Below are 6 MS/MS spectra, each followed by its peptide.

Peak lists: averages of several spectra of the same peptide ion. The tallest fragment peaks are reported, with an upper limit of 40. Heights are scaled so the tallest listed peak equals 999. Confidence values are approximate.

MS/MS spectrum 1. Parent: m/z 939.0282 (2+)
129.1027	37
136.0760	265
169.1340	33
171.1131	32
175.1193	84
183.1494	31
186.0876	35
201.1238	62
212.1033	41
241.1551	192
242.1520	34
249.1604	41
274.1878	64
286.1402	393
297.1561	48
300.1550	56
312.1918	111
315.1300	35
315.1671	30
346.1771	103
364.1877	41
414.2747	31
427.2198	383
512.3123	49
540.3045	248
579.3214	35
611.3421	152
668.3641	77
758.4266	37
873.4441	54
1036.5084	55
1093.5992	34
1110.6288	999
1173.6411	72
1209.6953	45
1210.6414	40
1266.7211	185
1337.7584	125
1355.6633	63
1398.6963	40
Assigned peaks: 171.11 [int VA]; 175.12 [y1]; 241.16 [b2]; 242.15 [int QI]; 274.19 [y2]; 286.14 [int VAD]; 297.16 [int PAQ]; 300.16 [int ADI]; 312.19 [b3]; 427.22 [b4]; 512.31 [a5]; 540.30 [b5]; 611.34 [b6]; 668.36 [b7]; 1093.60 [y10-17]; 1110.63 [y10]; 1209.70 [y11]; 1266.72 [y12]; 1337.76 [y13]
Rank 1: (ac)-VVADIAGVPAQINIAEVR [secure, 99%]
Calculated monoisotopic mass: 1876.0418 Da | Explained intensity: 74%

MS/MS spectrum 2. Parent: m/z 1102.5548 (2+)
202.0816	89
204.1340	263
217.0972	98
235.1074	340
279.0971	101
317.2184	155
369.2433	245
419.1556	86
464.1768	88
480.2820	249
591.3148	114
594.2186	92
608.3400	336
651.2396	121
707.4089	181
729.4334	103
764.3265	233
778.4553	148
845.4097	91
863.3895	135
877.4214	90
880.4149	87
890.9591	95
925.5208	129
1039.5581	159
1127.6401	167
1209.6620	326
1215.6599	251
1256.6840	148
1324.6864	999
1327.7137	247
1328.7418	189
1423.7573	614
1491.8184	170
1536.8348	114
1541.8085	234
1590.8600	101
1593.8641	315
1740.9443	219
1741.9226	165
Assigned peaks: 202.08 [b2]; 204.13 [y2]; 317.22 [y3]; 464.18 [b4]; 480.28 [y4]; 591.31 [y5-17]; 594.22 [b5-17]; 608.34 [y5]; 651.24 [b6-17]; 707.41 [y6]; 764.33 [b7-17]; 863.39 [b8-17]; 880.41 [b8]; 925.52 [y8]; 1039.56 [y9]; 1209.66 [y11]; 1324.69 [y12]; 1423.76 [y13]; 1536.83 [y14]; 1593.86 [y15]; 1740.94 [y16]; 1741.92 [y16 iso1]
Rank 1: NSNF(deam)FGLVDGLNFAVQYLGK [secure, 99%]
Calculated monoisotopic mass: 2203.0950 Da | Explained intensity: 64%

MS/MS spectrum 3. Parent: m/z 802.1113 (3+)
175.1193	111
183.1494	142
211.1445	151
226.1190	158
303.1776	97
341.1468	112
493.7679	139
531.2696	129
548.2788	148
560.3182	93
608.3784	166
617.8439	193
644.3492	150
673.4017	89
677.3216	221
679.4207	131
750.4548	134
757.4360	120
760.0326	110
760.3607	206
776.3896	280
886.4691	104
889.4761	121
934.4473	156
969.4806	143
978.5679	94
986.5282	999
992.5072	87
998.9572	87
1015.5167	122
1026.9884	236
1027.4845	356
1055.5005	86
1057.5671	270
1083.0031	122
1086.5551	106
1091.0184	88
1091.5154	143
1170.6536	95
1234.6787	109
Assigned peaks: 175.12 [y1]; 183.15 [int PL-28]; 211.14 [int PL]; 493.77 [y9^2+]; 548.28 [y5]; 608.38 [b6]; 677.32 [y6]; 679.42 [b7]; 750.45 [b8]; 776.39 [y7]; 889.48 [y8]; 978.57 [b10]; 986.53 [y9]; 1057.57 [y10]; 1170.65 [y11]; 1234.68 [b13]
Rank 1: PNGLLLAALDANALAPLVETANSR [secure, 99%]
Calculated monoisotopic mass: 2403.3122 Da | Explained intensity: 50%

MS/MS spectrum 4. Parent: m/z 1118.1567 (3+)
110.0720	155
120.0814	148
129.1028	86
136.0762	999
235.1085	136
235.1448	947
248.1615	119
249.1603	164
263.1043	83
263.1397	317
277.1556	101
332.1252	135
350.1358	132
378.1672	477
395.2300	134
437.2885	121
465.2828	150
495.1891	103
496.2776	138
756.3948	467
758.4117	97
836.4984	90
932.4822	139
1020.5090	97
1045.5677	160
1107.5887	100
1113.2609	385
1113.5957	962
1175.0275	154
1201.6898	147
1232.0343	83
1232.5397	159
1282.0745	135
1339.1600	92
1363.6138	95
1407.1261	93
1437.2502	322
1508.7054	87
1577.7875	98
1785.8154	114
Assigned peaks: 120.08 [F immonium]; 129.10 [y1-18]; 136.08 [Y immonium]; 235.11 [int FS]; 235.14 [a2]; 248.16 [y2]; 263.10 [int DF]; 263.14 [b2]; 332.13 [int DFS-18]; 350.14 [int DFS]; 378.17 [b3]; 395.23 [y3]; 496.28 [y4]; 756.39 [y6]; 1020.51 [y8]
Rank 1: YVDFSYVDGNEYVFM(ox)DKEDYTPYTFTK [probable, 90%]
Calculated monoisotopic mass: 3351.4482 Da | Explained intensity: 51%

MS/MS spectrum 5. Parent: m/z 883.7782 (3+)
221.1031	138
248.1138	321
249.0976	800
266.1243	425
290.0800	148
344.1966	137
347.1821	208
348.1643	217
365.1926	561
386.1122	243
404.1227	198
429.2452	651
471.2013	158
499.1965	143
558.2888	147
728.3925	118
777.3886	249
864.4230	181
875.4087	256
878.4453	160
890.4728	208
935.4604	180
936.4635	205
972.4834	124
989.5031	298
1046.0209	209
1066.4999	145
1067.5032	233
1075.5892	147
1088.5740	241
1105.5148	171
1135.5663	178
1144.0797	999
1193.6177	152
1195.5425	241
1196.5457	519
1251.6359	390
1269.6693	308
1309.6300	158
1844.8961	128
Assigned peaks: 386.11 [int EC(cam)N-18]; 404.12 [int EC(cam)N]; 429.25 [y4]; 558.29 [y5]; 728.39 [y7]; 875.41 [y15-18^2+]; 972.48 [y9-17]; 989.50 [y9]; 1088.57 [y10]; 1251.64 [y11]
Rank 1: VRANVEGREC(cam)NIYVNFAVEPGQK [probable, 90%]
Calculated monoisotopic mass: 2648.3129 Da | Explained intensity: 25%

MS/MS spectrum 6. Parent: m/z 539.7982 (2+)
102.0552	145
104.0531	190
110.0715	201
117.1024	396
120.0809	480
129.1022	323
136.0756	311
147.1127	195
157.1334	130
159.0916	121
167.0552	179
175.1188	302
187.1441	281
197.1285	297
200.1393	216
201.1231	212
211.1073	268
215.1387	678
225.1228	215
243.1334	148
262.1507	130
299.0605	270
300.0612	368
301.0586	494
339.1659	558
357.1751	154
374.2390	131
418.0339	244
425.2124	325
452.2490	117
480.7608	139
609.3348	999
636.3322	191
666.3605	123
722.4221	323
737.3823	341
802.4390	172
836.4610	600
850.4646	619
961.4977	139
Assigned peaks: 102.06 [a1]; 136.08 [Y immonium]; 175.12 [y1]; 215.14 [a2]; 225.12 [b2-18]; 243.13 [b2]; 262.15 [y2]; 339.17 [b3-18]; 357.18 [b3]; 425.21 [y3]; 452.25 [b4-18]; 609.33 [y5]; 722.42 [y6]; 836.46 [y7]
Rank 1: ELNLALYSR [secure, 99%]
Calculated monoisotopic mass: 1077.5819 Da | Explained intensity: 43%

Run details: Sample source (organism): Escherichia coli. Ion dissociation was performed by HCD.